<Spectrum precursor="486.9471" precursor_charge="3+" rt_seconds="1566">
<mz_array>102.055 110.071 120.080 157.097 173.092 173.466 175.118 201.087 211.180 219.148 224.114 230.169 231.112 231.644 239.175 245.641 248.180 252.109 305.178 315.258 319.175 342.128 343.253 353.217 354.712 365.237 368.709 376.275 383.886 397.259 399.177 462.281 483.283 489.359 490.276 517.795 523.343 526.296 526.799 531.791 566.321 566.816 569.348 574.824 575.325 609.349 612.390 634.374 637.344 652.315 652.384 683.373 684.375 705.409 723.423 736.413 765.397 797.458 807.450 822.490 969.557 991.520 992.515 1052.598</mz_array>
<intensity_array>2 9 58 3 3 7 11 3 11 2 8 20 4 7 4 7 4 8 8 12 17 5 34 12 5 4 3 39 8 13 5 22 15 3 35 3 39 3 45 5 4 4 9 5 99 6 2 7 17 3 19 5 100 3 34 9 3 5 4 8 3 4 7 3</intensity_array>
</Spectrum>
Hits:
#1 (tmt)-LYTEAEFK(tmt) 40%
#2 (tmt)-LYTEEAFK(tmt) 30%
#3 anything else 30%
Ions assigned, assuming the first: Imm-E (102.055), Imm-F (120.080), intact tag (230.169), a1 (315.258), b1 (343.253), y1 (376.275), y2 (523.343), y3-H2O (634.374), y3 (652.384), y4-H2O (705.409), y4 (723.423), b4 (736.413), b5 (807.450)

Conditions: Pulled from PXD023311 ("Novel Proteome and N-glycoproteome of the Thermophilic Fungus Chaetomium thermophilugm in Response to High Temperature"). The sample comes from Thermochaetoides thermophila. Recorded for this sample: strain: CGMCC 3.17990; material: mycelium; medium: CCM medium; time: 3 days growth; temperature: 30, 50 and 55 °C mixed in one TMT set; fraction: 9. Proteolysis: trypsin. Instrument and fragmentation method: Q Exactive Plus, HCD.